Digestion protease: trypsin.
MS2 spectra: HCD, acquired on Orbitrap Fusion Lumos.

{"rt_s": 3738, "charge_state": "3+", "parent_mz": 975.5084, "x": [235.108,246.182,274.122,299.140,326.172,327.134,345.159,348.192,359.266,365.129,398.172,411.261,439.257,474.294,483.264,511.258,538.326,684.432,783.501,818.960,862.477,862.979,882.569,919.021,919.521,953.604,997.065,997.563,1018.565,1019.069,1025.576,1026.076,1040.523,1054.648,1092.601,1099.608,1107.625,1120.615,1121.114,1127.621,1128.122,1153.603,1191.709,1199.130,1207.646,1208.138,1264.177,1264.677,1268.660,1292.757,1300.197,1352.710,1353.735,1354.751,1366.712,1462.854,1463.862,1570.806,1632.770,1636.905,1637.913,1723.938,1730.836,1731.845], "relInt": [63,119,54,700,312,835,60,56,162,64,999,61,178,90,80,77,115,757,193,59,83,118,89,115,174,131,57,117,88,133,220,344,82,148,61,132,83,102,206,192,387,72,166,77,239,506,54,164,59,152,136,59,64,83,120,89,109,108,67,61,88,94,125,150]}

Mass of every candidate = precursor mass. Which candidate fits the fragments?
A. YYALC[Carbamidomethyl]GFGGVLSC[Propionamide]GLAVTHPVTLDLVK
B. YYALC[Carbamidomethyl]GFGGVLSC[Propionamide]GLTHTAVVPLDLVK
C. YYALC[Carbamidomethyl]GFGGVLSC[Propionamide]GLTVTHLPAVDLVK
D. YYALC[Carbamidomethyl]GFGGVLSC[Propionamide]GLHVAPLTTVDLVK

B, sequence YYALC[Carbamidomethyl]GFGGVLSC[Propionamide]GLTHTAVVPLDLVK. Number of matched b and y ions: 19 for A, 25 for B, 20 for C and 19 for D.

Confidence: very likely
Fragment ions: [(398.172, "b3"), (327.134, "b2"), (684.432, "y6"), (299.140, "a2"), (1208.138, "y23^2+ isotope"), (1128.122, "y22^2+ isotope"), (1026.076, "y20^2+ isotope"), (326.172, "internal PLD"), (1207.646, "y23^2+"), (1025.576, "y20^2+"), (783.501, "y7"), (1127.621, "y22^2+"), (439.257, "internal PLDL"), (919.521, "y17^2+ isotope"), (1191.709, "y11"), (359.266, "y3"), (1292.757, "y12"), (1054.648, "y10"), (953.604, "y9"), (246.182, "y2"), (862.979, "y16^2+ isotope"), (997.563, "y19^2+ isotope"), (538.326, "internal PLDLV"), (919.021, "y17^2+"), (1463.862, "y14 isotope"), (1723.938, "y16"), (474.294, "y4"), (882.569, "y8"), (1462.854, "y14"), (1637.913, "y15 isotope"), (862.477, "y16^2+"), (483.264, "a4"), (511.258, "b4"), (1199.130, "y23-17^2+"), (1632.770, "b15"), (365.129, "internal C[Carbamidomethyl]GF"), (235.108, "internal YA"), (1636.905, "y15"), (345.159, "internal ALC[Carbamidomethyl]"), (818.960, "y15^2+"), (997.065, "y19^2+"), (348.192, "internal YAL"), (1264.177, "y24^2+"), (274.122, "internal LC[Carbamidomethyl]")]